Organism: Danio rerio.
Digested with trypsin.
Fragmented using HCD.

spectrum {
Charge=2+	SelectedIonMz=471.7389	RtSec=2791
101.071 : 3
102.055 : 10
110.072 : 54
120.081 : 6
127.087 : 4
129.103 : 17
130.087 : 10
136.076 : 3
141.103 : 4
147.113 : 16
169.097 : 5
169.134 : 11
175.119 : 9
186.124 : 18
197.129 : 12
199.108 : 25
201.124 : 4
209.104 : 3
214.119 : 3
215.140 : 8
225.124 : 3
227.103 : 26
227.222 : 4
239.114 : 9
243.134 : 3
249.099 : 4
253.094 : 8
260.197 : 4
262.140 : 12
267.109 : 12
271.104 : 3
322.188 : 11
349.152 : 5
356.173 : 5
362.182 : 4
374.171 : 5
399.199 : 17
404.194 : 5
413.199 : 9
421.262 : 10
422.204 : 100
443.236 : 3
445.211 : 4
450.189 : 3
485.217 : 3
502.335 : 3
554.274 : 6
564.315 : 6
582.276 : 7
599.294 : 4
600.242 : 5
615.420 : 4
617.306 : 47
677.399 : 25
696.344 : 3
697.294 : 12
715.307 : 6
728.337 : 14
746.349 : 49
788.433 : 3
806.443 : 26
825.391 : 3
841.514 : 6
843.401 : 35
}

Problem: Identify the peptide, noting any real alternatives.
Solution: VPEFAHDK
Probability correct: 99%

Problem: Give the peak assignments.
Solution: imm E 102.055, imm H 110.072, imm F 120.081, y1-H2O+ 129.103, y1-NH3+ 130.087, y1+ 147.113, a2+ 169.134, b2+ 197.129, internal-PE-CO 199.108, internal-AH 209.104, internal-PE 227.103, internal-HD 253.094, y2+ 262.140, internal-FAH 356.173, internal-PEF 374.171, y3+ 399.199, y7-H2O++ 413.199, y7++ 422.204, internal-PEFA 445.211, internal-EFAH 485.217, y5-H2O+ 599.294, y5+ 617.306, internal-PEFAHD 697.294, y6-H2O+ 728.337, y6+ 746.349, y7-H2O+ 825.391, y7+ 843.401

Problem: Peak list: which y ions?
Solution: y1, y2, y3, y5, y6 and y7.

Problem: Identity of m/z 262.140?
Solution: The peak at m/z 262.140 is the ion y2+, which here means the last 2 residues (DK), charge 1+.

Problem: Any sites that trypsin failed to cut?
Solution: No, none.

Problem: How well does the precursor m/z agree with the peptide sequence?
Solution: By calculation the m/z is 471.7376, which means an error of +2.7 ppm.